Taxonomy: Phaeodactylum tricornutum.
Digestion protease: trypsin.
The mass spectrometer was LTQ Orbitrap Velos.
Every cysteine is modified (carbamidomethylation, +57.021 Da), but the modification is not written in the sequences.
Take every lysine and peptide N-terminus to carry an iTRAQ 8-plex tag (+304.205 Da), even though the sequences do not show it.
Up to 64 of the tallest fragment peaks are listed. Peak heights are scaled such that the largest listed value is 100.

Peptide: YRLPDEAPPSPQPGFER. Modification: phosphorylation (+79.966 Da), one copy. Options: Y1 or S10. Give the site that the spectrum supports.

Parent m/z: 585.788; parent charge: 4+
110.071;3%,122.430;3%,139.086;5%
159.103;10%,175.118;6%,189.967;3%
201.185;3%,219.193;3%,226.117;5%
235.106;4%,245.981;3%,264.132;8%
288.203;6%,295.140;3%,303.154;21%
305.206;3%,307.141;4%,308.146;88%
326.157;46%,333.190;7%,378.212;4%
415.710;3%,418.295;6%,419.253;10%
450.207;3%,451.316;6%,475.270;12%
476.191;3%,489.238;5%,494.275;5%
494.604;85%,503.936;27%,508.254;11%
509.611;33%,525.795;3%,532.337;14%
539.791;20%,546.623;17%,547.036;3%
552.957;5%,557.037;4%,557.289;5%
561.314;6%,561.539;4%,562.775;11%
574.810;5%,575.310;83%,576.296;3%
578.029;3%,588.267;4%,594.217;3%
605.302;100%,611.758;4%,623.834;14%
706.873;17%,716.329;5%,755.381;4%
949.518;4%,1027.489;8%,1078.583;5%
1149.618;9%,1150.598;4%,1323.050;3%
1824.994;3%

S10 is the site: YRLPDEAPPS[Phospho]PQPGFER. S10, not Y1, is consistent with b6^2 at 539.791, b7^2 at 575.310 and b8^2 at 623.834.

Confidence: near certain, 99%
Peak annotations: 175.118 = y1, 226.117 = y3^2, 303.154 = y5^2, 415.710 = y7^2, 475.270 = b5^2, 508.254 = y4, 539.791 = b6^2, 575.310 = b7^2, 588.267 = y5-NH3, 605.302 = y5, 623.834 = b8^2, 706.873 = b10-H3PO4^2, 716.329 = y6-NH3, 1078.583 = b6, 1149.618 = b7